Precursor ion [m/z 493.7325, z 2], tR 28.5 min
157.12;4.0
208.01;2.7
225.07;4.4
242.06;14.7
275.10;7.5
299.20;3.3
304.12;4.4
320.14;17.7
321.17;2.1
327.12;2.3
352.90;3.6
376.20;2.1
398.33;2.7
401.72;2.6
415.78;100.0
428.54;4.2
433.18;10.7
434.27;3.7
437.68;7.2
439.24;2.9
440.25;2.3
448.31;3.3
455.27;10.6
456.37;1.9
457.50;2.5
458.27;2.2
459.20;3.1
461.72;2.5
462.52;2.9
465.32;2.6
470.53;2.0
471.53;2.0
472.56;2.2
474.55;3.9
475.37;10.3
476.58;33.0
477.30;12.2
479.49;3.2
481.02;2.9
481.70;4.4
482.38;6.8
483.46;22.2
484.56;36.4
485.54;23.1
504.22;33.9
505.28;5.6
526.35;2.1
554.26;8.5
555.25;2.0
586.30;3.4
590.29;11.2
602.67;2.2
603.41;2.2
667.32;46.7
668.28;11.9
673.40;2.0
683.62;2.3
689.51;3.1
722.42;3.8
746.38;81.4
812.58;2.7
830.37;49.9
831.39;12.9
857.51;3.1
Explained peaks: 304.12 (y2+); 320.14 (b3+); 415.78 (y6++); 433.18 (y3+); 434.27 (y3+ iso1); 455.27 (a4+); 484.56 (parent-H2O++); 504.22 (y4+); 505.28 (y4+ iso1); 554.26 (b5+); 555.25 (b5+ iso1); 667.32 (y5+); 668.28 (y5+ iso1); 830.37 (y6+); 831.39 (y6+ iso1)
Best hit: GVYYAEER (0.99)
Mods: none
Monoisotopic mass: 985.4505 Da
Share of listed intensity explained: 51%
Backbone bonds with an ion: 5 of 7
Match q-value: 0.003
From protein: DNA-directed RNA polymerase subunit beta (rpoB, Q18CF1)
Precursor neutral mass: 985.450 Da

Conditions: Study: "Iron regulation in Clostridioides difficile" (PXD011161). The specimen is from Clostridioides difficile 050-P50-2011. Sample details: material: cells (cytoplasmic proteome); genotype: wild type; treatment: high iron; dose: 15 µM iron; time: exponential growth phase; medium: Clostridium difficile minimal medium (CDMM). enzyme=trypsin. MS2 spectra: CID, acquired on LTQ Orbitrap Elite. Low-resolution MS/MS; allow 0.5 m/z on fragment masses.